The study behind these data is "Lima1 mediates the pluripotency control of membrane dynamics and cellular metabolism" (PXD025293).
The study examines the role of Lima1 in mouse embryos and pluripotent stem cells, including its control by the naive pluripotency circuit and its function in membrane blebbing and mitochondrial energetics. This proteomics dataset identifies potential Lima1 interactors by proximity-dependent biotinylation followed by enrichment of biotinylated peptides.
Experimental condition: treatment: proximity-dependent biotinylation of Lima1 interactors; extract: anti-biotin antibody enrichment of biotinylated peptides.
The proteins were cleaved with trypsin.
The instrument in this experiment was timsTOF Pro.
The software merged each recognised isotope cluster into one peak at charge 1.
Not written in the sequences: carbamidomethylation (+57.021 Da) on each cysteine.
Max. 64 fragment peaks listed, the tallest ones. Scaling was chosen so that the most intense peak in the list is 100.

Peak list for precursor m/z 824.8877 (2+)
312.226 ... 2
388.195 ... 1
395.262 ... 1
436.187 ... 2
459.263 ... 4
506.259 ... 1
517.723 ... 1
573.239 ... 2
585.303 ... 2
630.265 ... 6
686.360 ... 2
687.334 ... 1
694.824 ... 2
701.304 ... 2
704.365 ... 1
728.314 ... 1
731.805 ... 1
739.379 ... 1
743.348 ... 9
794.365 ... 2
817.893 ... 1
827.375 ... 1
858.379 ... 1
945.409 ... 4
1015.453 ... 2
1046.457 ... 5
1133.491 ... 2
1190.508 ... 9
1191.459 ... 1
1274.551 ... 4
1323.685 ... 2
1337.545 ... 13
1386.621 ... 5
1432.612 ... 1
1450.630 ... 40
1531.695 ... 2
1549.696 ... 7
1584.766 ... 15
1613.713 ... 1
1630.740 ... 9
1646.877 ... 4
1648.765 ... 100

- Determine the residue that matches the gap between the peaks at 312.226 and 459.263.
  Gap of 147.037 observed, consistent with residue mass 147.035 for methionine (M) with oxidation.

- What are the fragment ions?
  [(312.226, "b3"), (395.262, "b4-CH4SO"), (436.187, "y3"), (459.263, "b4"), (573.239, "y4"), (585.303, "b6-H2O"), (630.265, "y5"), (686.360, "b7-H2O"), (704.365, "b7"), (743.348, "y6"), (858.379, "y7"), (945.409, "y8"), (1046.457, "y9"), (1133.491, "y10"), (1190.508, "y11"), (1337.545, "y12"), (1432.612, "y13-H2O"), (1450.630, "y13"), (1531.695, "y14-H2O"), (1549.696, "y14"), (1648.765, "precursor")]

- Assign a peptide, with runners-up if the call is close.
  1) VVLM[Oxidation]GSTSDLGHCEK (99%)

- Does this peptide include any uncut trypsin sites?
  Zero.